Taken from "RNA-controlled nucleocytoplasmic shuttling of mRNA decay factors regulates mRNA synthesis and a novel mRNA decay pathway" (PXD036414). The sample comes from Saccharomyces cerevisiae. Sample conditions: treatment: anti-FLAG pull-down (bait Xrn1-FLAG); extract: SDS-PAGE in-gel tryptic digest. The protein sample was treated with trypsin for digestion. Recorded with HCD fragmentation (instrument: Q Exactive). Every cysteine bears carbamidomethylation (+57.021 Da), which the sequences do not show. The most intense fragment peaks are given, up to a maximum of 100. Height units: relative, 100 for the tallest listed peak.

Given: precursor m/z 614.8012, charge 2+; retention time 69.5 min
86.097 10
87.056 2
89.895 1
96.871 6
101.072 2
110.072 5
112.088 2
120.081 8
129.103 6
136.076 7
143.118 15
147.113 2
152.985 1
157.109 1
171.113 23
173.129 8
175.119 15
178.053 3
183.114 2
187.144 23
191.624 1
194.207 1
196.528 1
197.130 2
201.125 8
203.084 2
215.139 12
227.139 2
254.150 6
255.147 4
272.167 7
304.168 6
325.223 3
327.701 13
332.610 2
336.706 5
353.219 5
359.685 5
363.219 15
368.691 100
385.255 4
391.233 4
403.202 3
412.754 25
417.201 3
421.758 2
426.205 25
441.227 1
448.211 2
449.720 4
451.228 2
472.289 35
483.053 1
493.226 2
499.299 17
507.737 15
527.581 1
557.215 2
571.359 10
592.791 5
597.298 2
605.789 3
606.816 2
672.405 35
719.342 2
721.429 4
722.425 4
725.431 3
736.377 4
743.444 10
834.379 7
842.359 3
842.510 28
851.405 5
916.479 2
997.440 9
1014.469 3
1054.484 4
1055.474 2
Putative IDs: {"TIYN[Deamidated]ERFER": "99%"}
Formula: C54H81N15O18
Calculated mass: 1227.5884 Da
Mass error: -0.5 ppm
Explained intensity: 43%
Neutral mass: 1227.588 Da
Order not fixed by the main ion series: T1-I2, F7-E8
Identified fragments:
175.119,y1
451.228,y3
304.168,y4^2
736.377,y5
368.691,y5^2
851.405,y6
426.205,y6^2
1014.469,y7
507.737,y7^2
215.139,b2
493.226,b4
1054.484,b8
157.109,y1-H2O
719.342,y5-NH3
359.685,y5-H2O^2
834.379,y6-NH3
417.201,y6-H2O^2
997.440,y7-NH3
197.130,b2-H2O
187.144,a2
605.789,prec-H2O^2
86.097,L/I immonium
112.088,R-NH3 immonium
120.081,F immonium
136.076,Y immonium